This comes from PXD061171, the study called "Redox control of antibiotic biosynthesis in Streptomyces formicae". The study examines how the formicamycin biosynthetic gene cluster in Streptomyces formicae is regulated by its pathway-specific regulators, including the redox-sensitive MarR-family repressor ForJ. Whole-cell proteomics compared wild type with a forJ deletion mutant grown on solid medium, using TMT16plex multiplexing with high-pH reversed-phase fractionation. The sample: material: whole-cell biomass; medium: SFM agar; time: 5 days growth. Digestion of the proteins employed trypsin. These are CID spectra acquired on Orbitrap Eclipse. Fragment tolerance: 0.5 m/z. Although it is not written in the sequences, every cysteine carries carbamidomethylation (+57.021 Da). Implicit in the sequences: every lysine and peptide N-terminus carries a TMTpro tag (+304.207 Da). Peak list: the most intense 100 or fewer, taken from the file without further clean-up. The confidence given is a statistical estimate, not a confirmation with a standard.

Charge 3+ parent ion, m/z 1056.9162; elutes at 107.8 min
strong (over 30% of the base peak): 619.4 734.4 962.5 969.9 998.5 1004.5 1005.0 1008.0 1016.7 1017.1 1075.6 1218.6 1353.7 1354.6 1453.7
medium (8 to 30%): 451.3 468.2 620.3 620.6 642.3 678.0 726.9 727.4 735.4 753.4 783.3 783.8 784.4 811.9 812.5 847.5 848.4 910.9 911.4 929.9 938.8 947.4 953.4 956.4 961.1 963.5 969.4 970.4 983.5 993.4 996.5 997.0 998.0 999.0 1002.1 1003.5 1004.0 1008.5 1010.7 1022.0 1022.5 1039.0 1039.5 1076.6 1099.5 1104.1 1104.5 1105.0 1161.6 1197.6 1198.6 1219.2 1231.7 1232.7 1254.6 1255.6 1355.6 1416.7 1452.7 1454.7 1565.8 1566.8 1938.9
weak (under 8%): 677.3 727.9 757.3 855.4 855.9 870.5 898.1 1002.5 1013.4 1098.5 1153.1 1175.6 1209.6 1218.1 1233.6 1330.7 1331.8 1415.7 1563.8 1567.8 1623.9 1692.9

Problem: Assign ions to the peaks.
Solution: y(1) +K = 451.3, y(3) +PA = 619.4, y(4) +D = 734.4, y(5) +I = 847.5, y(6) +D = 962.5, y(7) +L = 1075.6, y(9) +GV = 1231.7, y(10) +V = 1330.7, b(1) +Y = 468.2, b(3) +WV = 753.4, b(8) = 1254.6, b(9) +V = 1353.7, b(9)^2 = 677.3, b(10) +V = 1452.7, b(11) +L = 1565.8, b(12)^2 +G = 811.9, b(13)^2 +S = 855.4, b(15)^2 +EV = 969.9, b(16)^2 +G = 998.5, b(18)^2 +VL = 1104.1, b(19)^2 +D = 1161.6, b(20)^2 +I = 1218.6, y(3) M+1 = 620.3, y(6) M+1 = 963.5, y(7) M+1 = 1076.6, y(9) M+1 = 1232.7, b(8) M+1 = 1255.6, b(9) M+1 = 1354.6, b(11) M+1 = 1566.8

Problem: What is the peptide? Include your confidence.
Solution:
  YWVTDDGLVVLGSEVGVLDIDPAK | secure, 99%